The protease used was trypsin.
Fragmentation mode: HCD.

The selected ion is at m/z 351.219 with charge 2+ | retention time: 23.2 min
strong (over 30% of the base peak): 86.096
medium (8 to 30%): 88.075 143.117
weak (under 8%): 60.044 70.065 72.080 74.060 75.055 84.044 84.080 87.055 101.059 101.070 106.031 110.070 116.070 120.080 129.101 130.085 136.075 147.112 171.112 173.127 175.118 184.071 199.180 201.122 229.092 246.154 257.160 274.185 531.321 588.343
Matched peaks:
175.118  y1 +R
274.185  y2 +V
531.321  y5 +GSI
588.343  y6 +G
171.112  b2 +LG
257.160  y2-NH3
143.117  a2
173.127  int SI-CO
201.122  int SI
60.044  immonium S
72.080  immonium V
86.096  immonium L/I
ID: LGGSIVR
Conf.: tentative
Runners-up: n/a